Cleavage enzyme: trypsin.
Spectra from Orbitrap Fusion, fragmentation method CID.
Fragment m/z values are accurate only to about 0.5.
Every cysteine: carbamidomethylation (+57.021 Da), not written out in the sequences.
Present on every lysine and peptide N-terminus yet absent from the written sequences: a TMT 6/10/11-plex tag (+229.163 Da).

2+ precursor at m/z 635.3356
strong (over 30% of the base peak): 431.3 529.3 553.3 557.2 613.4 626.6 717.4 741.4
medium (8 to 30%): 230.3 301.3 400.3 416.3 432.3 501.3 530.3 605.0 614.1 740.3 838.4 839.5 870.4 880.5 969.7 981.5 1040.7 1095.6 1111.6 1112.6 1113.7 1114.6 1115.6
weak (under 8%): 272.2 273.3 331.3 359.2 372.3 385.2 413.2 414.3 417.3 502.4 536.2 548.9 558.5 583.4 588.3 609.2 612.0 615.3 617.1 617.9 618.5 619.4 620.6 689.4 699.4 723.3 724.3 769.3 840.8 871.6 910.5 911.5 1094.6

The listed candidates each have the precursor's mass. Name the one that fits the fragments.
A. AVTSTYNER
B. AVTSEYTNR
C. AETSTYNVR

B, sequence AVTSEYTNR.

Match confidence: confident
Interpreted peaks: 553.3 is y4; 769.3 is y6; 385.2 is y6++; 870.4 is y7; 969.7 is y8; 301.3 is b1; 400.3 is b2; 501.3 is b3; 588.3 is b4; 717.4 is b5; 880.5 is b6; 981.5 is b7; 1095.6 is b8; 536.2 is y4-NH3; 699.4 is b5-H2O; 273.3 is a1; 689.4 is a5; 626.6 is p-H2O++; 502.4 is b3 M+1